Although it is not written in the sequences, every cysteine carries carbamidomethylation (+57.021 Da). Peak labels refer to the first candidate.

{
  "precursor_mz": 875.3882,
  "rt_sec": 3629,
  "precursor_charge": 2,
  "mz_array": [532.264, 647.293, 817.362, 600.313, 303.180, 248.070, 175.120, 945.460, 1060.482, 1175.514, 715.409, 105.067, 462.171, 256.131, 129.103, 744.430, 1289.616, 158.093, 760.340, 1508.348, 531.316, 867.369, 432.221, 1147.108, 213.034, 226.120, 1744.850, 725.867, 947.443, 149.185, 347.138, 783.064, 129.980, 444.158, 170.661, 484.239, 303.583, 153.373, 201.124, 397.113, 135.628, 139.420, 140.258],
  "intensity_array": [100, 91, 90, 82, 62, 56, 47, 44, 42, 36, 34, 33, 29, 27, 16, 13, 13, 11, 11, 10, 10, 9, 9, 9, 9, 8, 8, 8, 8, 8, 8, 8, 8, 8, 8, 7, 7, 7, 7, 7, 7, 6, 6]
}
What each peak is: 175.120 [y1 +R] | 303.180 [y2 +Q] | 432.221 [y3 +E] | 600.313 [y5 +PA] | 760.340 [y6 +C] | 817.362 [y7 +G] | 945.460 [y8 +K] | 1060.482 [y9 +D] | 1175.514 [y10 +D] | 248.070 [b2 +SC] | 347.138 [b3 +V] | 462.171 [b4 +D] | 158.093 [y1-NH3] | 444.158 [b4-H2O]
Peptide: SCVDLDDKGCPAEQR
Match probability: 99%
Other possibilities: -
Modifications: only the fixed ones; Chemical formula: C68H112N22O28S2; Intensity explained: 52%; Bond coverage: 12 of 14; Protein: Receptor tyrosine-protein kinase erbB-2 (ERBB2, P04626); Position in protein: 633-647; Species: Homo sapiens

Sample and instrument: Material from Homo sapiens was analysed. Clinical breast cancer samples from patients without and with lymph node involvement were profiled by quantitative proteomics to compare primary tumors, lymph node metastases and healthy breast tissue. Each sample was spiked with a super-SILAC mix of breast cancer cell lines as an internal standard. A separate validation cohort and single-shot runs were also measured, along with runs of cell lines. Sample conditions: material: cell line. The experiment used HCD for fragmentation.